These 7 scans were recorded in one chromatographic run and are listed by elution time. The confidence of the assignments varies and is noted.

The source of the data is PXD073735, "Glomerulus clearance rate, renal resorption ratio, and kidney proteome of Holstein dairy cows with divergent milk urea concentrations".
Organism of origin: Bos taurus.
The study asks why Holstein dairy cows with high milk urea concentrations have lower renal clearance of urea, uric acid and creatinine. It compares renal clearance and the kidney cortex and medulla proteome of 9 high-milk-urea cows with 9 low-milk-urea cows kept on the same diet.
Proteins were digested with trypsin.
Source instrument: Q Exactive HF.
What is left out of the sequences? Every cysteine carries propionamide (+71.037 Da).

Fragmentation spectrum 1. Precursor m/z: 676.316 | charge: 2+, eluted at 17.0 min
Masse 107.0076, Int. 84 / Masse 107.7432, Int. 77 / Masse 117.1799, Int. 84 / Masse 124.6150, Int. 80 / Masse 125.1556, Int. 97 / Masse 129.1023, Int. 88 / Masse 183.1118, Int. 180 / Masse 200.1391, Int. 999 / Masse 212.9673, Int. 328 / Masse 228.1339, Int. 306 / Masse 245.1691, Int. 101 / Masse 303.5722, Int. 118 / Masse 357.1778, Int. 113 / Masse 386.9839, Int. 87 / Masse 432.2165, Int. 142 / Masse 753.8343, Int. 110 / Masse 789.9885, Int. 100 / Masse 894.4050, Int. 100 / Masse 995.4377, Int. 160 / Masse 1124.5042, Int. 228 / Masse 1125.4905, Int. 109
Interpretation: QVEGEASCSSRK (possible, 60%)
Explained peaks: 200.14 [a_2], 228.13 [b_2], 1124.50 [y_10], 995.44 [y_9], 357.18 [b_3], 129.10 [y_1-H2O]

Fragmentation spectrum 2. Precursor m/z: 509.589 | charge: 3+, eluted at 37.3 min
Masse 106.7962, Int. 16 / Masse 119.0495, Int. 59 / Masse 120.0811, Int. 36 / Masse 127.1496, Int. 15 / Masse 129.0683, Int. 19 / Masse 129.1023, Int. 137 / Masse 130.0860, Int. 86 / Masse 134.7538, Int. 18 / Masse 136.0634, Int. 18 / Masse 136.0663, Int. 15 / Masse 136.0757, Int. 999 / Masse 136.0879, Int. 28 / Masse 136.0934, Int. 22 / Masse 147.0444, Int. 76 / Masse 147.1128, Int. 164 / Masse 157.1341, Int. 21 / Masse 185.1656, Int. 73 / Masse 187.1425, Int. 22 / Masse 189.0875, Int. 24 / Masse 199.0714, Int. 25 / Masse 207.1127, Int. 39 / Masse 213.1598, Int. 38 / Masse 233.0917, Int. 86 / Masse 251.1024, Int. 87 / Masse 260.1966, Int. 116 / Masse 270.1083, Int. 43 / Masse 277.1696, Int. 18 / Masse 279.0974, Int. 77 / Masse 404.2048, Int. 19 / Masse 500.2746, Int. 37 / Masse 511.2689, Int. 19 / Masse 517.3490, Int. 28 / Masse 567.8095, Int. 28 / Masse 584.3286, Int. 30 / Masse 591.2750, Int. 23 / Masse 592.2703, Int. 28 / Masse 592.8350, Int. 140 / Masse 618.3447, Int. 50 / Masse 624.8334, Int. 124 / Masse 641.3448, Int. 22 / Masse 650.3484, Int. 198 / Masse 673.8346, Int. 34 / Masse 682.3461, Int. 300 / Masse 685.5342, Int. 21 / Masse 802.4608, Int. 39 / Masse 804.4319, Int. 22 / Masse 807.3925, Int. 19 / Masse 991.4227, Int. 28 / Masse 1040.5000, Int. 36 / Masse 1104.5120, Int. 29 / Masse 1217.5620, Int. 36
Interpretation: YDNLRDEM[Oxidation]TILK (confident, 99%)
Explained peaks: 136.08 [imm. Y], 682.35 [y_11 2+], 650.35 [y_11-CH4SO 2+], 147.11 [y_1], 592.84 [y_10-CH4SO 2+], 129.10 [y_1-H2O], 624.83 [y_10 2+], 260.20 [y_2], 251.10 [a_2], 130.09 [y_1-NH3], 279.10 [b_2], 673.83 [y_11-NH3 2+], 567.81 [y_9 2+], 187.14 [y_3 2+], 511.27 [y_8 2+]

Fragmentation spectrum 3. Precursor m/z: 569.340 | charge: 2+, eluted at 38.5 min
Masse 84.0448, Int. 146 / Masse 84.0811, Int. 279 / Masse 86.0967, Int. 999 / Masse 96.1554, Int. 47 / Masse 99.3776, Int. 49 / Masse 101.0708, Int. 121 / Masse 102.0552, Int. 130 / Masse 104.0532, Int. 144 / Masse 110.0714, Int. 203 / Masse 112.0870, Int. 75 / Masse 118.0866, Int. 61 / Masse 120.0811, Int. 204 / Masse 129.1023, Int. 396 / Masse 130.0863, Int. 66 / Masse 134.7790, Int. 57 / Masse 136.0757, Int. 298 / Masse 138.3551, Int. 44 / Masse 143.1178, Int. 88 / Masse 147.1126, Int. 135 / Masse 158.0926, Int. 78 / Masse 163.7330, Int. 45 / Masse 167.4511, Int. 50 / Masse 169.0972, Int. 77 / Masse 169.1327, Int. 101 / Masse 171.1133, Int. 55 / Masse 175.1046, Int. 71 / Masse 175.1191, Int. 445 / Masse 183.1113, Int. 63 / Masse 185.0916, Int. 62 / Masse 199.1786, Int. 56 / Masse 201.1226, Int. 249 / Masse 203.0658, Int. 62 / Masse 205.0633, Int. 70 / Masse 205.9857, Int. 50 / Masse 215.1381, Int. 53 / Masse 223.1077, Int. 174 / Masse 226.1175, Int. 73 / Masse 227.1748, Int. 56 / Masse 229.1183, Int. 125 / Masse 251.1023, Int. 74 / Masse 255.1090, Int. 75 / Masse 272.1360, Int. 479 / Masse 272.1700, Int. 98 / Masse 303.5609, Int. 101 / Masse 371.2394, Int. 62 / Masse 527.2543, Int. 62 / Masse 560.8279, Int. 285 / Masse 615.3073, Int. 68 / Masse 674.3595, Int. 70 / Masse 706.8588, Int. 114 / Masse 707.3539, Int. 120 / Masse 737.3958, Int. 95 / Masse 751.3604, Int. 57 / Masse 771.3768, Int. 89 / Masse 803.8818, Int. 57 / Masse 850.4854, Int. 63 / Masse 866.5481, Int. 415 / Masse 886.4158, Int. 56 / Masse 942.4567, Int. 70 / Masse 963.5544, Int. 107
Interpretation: RDPTGPLLLR (confident, 99%)
Explained peaks: 86.10 [imm. L/I], 272.14 [b_2], 175.12 [y_1], 866.55 [y_8], 560.83 [parent-NH3 2+], 737.40 [b_7], 158.09 [y_1-NH3], 255.11 [b_2-NH3], 112.09 [imm. R-NH3], 850.49 [b_8], 527.25 [b_5]

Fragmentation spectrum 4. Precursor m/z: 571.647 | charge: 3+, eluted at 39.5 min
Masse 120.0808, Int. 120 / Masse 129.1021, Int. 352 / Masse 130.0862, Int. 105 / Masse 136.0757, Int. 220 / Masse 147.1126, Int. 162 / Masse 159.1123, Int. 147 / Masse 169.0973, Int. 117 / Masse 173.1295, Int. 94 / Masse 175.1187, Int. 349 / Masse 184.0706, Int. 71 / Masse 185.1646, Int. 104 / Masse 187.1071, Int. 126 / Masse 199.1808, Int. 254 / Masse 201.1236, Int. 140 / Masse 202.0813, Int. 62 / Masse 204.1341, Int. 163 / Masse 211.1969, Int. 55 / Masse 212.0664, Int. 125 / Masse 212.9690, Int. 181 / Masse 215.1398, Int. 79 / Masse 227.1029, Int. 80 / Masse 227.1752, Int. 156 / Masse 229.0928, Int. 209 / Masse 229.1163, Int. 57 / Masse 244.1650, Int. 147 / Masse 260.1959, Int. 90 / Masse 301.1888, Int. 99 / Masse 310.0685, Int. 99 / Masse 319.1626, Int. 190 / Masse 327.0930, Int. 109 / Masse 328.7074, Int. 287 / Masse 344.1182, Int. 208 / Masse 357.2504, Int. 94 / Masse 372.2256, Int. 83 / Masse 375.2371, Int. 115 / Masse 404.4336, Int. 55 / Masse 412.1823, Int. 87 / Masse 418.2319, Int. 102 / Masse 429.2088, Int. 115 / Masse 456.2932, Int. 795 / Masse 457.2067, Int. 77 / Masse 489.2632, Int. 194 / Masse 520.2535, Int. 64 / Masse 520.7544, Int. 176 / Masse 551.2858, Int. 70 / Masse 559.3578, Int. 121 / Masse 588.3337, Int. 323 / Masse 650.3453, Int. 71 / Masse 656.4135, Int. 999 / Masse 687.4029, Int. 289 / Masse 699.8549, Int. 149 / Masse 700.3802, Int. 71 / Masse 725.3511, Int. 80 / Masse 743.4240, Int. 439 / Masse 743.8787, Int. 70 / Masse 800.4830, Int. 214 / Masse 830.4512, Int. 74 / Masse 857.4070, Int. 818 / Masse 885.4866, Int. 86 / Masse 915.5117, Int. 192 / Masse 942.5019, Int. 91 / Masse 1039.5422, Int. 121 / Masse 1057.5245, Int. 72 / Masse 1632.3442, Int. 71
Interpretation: SVRPTDSNISPAISIR (probable, 90%)
Explained peaks: 656.41 [y_6], 857.41 [b_8], 175.12 [y_1], 328.71 [y_6 2+], 520.75 [b_10-NH3 2+], 159.11 [a_2], 187.11 [b_2], 559.36 [y_5], 169.10 [b_2-H2O], 429.21 [b_8 2+], 375.24 [y_3], 372.23 [y_7 2+], 725.35 [b_7-H2O], 1057.52 [b_10], 520.25 [b_10-H2O 2+]

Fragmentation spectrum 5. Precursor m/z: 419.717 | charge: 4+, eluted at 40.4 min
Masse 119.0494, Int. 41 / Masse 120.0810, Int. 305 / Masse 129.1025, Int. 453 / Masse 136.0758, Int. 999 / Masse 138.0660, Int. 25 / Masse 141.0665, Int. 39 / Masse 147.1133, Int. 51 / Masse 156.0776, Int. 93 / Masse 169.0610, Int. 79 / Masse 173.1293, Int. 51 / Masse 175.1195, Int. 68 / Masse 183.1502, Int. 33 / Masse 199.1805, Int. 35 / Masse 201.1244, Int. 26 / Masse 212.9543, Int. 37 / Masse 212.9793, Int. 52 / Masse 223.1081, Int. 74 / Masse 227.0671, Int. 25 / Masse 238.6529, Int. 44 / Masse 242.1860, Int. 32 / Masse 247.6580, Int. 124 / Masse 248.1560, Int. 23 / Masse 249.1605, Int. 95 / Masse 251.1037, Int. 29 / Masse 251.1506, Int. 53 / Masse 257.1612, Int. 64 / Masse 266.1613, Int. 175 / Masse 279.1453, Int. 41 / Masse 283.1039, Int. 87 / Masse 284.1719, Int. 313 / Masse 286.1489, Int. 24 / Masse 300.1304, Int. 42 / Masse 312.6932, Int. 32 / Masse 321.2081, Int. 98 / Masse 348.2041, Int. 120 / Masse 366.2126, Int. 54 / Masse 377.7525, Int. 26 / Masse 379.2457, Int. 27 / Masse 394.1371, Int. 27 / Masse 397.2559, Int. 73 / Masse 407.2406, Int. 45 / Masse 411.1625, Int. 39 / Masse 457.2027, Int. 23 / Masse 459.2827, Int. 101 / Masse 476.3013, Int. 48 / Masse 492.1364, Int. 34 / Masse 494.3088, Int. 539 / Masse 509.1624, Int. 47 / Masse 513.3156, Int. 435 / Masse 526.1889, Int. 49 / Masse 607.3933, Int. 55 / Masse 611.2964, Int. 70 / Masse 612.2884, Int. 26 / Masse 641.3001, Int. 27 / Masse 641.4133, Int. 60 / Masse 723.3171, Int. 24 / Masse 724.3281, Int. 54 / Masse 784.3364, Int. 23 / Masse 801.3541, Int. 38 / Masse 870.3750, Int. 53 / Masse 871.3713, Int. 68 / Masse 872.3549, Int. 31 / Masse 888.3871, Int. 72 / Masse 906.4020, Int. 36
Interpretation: EGNQDKFSYLPIHK (probable, 90%)
Explained peaks: 136.08 [imm. Y], 494.31 [y_4], 129.10 [y_1-H2O], 284.17 [y_2], 120.08 [imm. F], 266.16 [y_2-H2O], 247.66 [y_4 2+], 348.20 [int. PIH], 283.10 [b_3-H2O], 169.06 [b_2-H2O], 223.11 [int. SY-CO], 397.26 [y_3], 888.39 [b_8-H2O], 607.39 [y_5], 251.15 [int. IH], 147.11 [y_1], 526.19 [b_5-H2O], 476.30 [y_4-H2O], 300.13 [int. GNQ], 411.16 [b_4-H2O], 801.35 [b_7-H2O], 906.40 [b_8], 251.10 [int. SY], 379.25 [y_3-H2O]

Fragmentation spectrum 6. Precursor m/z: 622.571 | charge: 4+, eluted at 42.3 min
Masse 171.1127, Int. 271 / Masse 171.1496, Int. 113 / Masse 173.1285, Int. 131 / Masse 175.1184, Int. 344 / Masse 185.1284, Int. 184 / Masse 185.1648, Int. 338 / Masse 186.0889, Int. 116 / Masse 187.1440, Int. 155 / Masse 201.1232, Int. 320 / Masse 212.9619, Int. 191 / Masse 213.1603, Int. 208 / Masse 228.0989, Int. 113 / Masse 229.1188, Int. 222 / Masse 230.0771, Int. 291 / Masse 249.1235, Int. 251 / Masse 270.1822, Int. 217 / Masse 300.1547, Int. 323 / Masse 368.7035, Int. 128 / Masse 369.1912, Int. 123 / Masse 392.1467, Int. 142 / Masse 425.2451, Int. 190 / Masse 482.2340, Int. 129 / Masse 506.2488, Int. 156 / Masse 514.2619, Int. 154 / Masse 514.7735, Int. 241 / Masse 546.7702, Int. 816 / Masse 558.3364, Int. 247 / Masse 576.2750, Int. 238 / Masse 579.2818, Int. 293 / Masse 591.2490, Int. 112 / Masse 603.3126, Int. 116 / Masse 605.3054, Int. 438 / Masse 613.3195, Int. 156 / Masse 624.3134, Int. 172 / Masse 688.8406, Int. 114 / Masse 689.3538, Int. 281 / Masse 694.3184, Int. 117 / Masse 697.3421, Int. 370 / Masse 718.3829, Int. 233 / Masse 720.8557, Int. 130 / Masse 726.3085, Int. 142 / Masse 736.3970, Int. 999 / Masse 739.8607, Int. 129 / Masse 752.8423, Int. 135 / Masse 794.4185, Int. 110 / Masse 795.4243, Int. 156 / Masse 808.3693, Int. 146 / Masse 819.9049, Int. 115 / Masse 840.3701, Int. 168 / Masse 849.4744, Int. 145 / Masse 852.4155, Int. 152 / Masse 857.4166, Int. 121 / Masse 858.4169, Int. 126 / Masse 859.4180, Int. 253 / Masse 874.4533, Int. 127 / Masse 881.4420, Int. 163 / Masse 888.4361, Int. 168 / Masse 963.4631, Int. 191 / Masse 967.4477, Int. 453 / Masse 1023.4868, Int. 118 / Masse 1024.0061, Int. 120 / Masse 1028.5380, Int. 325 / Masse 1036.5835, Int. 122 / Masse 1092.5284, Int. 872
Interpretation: GHEVTVLISSASTIPNSSKPSTM[Oxidation]K (probable, 90%)
Explained peaks: 736.40 [b_7], 1092.53 [y_10], 546.77 [y_10 2+], 605.31 [b_6-H2O], 697.34 [y_13 2+], 1028.54 [y_10-CH4SO], 579.28 [y_5], 689.35 [y_6-H2O], 514.77 [y_10-CH4SO 2+], 718.38 [b_7-H2O], 425.25 [b_8 2+], 881.44 [y_8], 795.42 [b_16-NH3 2+], 514.26 [int. PNSSK], 849.47 [b_8], 482.23 [y_4], 368.70 [b_7 2+], 603.31 [y_11 2+], 819.90 [y_16 2+], 688.84 [y_13-NH3 2+], 794.42 [y_7]
Probable second peptide in the scan: FEDYLNAESR, charge 2, m/z 622.28; its peaks: 175.12 [y_1], 392.15 [b_3], 576.28 [y_5], 852.42 [y_7], 967.45 [y_8]

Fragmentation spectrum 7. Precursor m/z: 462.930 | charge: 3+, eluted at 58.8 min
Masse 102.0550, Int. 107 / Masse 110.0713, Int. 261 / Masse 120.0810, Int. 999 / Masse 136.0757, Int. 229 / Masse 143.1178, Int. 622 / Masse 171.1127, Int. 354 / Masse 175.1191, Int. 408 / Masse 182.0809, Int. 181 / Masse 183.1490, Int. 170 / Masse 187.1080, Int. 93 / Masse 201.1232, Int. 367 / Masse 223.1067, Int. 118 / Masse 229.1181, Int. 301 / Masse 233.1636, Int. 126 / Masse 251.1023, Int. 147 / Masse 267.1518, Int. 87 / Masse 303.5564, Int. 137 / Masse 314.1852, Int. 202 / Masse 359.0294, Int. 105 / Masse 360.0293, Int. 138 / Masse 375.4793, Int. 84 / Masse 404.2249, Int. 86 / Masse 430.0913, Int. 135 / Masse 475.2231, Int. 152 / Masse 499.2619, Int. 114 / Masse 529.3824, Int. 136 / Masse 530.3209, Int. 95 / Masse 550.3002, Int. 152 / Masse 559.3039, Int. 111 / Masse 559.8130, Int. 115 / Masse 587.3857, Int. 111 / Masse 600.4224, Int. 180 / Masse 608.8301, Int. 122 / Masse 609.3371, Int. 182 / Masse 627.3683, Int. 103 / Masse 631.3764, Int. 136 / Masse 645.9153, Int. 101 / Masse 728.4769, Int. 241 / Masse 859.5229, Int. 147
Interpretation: AVVEEMQALLKR (confident, 99%)
Explained peaks: 143.12 [a_2], 175.12 [y_1], 171.11 [b_2], 728.48 [y_6], 600.42 [y_5], 550.30 [y_9-H2O 2+], 859.52 [y_7], 529.38 [y_4], 559.30 [y_9 2+], 102.06 [imm. E]